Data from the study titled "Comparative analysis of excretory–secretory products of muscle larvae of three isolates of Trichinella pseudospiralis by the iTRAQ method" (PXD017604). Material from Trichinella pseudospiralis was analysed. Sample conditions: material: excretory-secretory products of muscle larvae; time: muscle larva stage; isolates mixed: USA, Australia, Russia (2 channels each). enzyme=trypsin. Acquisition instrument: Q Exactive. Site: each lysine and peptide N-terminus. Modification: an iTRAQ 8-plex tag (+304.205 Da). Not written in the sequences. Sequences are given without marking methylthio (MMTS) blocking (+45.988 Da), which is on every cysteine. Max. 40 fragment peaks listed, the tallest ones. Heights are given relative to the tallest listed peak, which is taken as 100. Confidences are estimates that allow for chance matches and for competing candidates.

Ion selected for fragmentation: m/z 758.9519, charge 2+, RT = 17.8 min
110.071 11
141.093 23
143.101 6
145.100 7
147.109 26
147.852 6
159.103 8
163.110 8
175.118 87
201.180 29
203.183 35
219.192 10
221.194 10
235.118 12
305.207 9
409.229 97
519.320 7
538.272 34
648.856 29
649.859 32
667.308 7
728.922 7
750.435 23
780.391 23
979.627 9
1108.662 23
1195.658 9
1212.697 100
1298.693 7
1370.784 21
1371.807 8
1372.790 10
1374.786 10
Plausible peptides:
- KLEEPHR: 98%
Calculated monoisotopic mass: 1515.8983 Da
Mass error: -6.0 ppm
Matched intensity: 45%
Cleavages seen: 5 of 6
Observed mass: 1515.889 Da
Order not fixed by the main ion series: P5-H6
Explained peaks:
110.071 11 [imm. H]
141.093 23 [n/a]
143.101 6 [n/a]
145.100 7 [n/a]
147.109 26 [n/a]
147.852 6 [n/a]
159.103 8 [n/a]
163.110 8 [n/a]
175.118 87 [y1]
201.180 29 [n/a]
203.183 35 [n/a]
219.192 10 [n/a]
221.194 10 [n/a]
235.118 12 [int(PH)]
305.207 9 [tag ion]
409.229 97 [y3]
519.320 7 [n/a]
538.272 34 [y4]
648.856 29 [n/a]
649.859 32 [n/a]
667.308 7 [y5]
728.922 7 [n/a]
750.435 23 [parent-NH3++]
780.391 23 [y6]
979.627 9 [b3]
1108.662 23 [b4]
1195.658 9 [n/a]
1212.697 100 [n/a]
1298.693 7 [n/a]
1370.784 21 [n/a]
1371.807 8 [n/a]
1372.790 10 [n/a]
1374.786 10 [n/a]